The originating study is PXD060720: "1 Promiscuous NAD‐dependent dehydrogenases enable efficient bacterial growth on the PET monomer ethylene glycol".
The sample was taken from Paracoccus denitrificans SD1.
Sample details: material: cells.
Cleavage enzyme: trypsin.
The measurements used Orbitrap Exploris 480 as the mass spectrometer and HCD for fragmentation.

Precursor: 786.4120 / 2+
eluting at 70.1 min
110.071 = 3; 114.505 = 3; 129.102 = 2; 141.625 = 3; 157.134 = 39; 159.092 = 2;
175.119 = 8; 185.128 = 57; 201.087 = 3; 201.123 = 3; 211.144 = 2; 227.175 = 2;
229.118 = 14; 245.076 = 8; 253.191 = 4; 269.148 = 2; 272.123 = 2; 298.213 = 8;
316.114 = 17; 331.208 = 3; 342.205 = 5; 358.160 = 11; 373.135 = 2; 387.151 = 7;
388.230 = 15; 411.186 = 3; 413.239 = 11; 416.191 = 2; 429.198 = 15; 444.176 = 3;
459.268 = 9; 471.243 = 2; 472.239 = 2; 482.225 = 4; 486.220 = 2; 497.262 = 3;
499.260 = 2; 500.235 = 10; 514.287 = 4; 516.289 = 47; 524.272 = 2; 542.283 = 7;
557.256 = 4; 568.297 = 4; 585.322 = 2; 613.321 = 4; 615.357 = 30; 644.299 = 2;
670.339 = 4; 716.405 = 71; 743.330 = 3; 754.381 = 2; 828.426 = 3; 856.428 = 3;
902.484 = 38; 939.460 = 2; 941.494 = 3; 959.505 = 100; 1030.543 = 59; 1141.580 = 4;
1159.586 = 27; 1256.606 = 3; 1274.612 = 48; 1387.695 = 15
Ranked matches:
  ALLDEAGWTVGAGGVR (99%)
Formula: C69H110N20O22 | Theoretical neutral mass: 1570.8104 Da | Mass error: -0.6 ppm | Intensity explained: 91% | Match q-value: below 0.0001 | Source protein: Extracellular solute-binding protein, family 5 (Pden_0608, A1AZM6) | Residues: 370-385 | Taxon: Paracoccus denitrificans | Residues the ladder does not order: A1-L2, G14-V15
Ion assignments: y1 at 175.119; y3 at 331.208; y4 at 388.230; y5 at 459.268; y6 at 516.289; y7 at 615.357; y8 at 716.405; y9 at 902.484; y10 at 959.505; y11 at 1030.543; y12 at 1159.586; y13 at 1274.612; y14 at 1387.695; b2 at 185.128; b3 at 298.213; b4 at 413.239; b5 at 542.283; b6 at 613.321; b7 at 670.339; b8 at 856.428; y6-NH3 at 499.260; y10-H2O at 941.494; y12-H2O at 1141.580; y13-H2O at 1256.606; b5-H2O at 524.272; b9-H2O at 939.460; a2 at 157.134; a5 at 514.287; a6 at 585.322; a8 at 828.426; internal-EA at 201.087; internal-TV at 201.123; internal-LL at 227.175; internal-LD at 229.118; internal-DE at 245.076; internal-DEA at 316.114; internal-LLD at 342.205; internal-LDE at 358.160; internal-DEAG at 373.135; internal-AGWT at 416.191; internal-LDEA at 429.198; internal-LLDE at 471.243; imm. W at 159.092